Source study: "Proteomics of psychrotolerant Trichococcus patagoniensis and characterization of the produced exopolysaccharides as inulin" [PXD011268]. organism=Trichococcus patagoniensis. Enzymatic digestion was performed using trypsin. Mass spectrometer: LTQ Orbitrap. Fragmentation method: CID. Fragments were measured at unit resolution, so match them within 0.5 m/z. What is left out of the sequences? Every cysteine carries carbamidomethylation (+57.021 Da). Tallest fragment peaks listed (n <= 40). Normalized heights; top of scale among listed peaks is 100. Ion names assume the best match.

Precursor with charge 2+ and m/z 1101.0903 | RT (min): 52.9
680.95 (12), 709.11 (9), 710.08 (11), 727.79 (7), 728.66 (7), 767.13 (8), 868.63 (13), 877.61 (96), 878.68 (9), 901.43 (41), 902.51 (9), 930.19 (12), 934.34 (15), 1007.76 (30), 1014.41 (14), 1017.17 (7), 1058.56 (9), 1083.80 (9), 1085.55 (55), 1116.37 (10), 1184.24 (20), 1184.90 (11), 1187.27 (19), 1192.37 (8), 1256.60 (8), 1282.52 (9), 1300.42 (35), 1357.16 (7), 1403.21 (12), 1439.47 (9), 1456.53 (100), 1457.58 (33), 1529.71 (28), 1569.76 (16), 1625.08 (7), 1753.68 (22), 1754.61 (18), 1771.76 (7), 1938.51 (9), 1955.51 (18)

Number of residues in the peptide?
Residues: 21.

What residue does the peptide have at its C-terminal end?
R, that is, arginine.

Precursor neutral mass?
2200.166 Da, the result of (m/z minus 1.00728) times 2.

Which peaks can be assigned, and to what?
  901.43 y8
  1014.41 y9 +I
  1085.55 y10 +A
  1184.24 y11 +V
  1456.53 y14 +GSQ
  1569.76 y15 +I
  877.61 y17 2+ +PS
  934.34 y18 2+ +N
  1007.76 y19 2+ +F
  1017.17 b10
  1116.37 b11 +V
  1187.27 b12 +A
  1300.42 b13 +I
  1529.71 b15 +ND
  1771.76 b17 +IE
  1439.47 y14-NH3
  1282.52 b13-H2O
  1753.68 y17 or b17-H2O
  902.51 y8 isotope
  1457.58 y14 isotope

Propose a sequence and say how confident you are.
SVFNPSIGSQVAINDIEALAR (confidence 99%)

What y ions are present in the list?
y8, y9, y10, y11, y14, y15, y17, y18 and y19.

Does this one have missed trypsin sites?
No missed cleavages.

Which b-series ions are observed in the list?
b10, b11, b12, b13, b15 and b17.